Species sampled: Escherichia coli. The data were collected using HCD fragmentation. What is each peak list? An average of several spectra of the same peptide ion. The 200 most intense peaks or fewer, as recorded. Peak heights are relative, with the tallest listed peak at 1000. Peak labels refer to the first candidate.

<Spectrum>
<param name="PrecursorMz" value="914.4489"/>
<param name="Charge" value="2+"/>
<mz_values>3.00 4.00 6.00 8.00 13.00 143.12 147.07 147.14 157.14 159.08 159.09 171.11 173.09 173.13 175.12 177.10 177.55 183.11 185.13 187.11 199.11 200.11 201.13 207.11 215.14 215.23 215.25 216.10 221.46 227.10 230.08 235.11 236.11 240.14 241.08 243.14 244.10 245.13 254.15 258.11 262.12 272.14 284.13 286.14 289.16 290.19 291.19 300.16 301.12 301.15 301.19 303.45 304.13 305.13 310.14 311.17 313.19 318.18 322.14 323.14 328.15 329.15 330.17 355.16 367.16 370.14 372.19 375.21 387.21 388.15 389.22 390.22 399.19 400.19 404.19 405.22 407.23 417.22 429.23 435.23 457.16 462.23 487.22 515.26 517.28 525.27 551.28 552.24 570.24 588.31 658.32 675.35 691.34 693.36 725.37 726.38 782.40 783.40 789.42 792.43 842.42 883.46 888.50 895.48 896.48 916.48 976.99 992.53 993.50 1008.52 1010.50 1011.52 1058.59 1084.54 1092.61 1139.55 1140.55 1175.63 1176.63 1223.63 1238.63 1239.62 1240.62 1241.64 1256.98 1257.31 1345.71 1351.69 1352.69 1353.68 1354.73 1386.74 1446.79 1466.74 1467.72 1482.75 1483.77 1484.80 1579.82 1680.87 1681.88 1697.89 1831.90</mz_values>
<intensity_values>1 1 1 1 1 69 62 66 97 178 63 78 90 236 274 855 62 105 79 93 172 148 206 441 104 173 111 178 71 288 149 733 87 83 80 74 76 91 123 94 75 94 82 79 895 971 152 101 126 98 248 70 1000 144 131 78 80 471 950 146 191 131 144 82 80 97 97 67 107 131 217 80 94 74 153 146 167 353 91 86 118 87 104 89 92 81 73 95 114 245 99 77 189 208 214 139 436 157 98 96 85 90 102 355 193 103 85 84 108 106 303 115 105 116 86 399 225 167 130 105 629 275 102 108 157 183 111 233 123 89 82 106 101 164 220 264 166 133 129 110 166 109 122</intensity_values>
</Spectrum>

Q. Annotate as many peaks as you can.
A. y1+ +R (175.12); y2+ +N (289.16); y3+ +D (404.19); y4+ +I (517.28); y5+ +A (588.31); y6+ +H (725.37); y7+ +G (782.40); y8+ +L (895.48); y9+ +D (1010.50); y10+ +E (1139.55); y11+ +V (1238.63); y12+ +I (1351.69); y13+ +D (1466.74); y14+ +L (1579.82); y15+ +T (1680.87); y2-NH3+ (272.14); int DLG (286.14); int AID (300.16); int TLD (330.17); y6+ 13C (726.38); y7+ 13C (783.40); y8+ 13C (896.48); y10+ 13C (1140.55); y11+ 13C (1239.62); y11+ 13C2 (1240.62); y11+ 13C3 (1241.64); y12+ 13C (1352.69); y12+ 13C2 (1353.68); y15+ 13C (1681.88)

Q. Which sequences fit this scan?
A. M[Oxidation]TLDIVEDLGHAIDNR
P(correct): 99%
Not ruled out: none found

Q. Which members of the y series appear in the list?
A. y1, y2, y3, y4, y5, y6, y7, y8, y9, y10, y11, y12, y13, y14 and y15.

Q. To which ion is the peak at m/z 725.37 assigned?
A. Ion: y6+. m/z: 725.37. Corresponds to the last 6 residues (HAIDNR), charge 1+.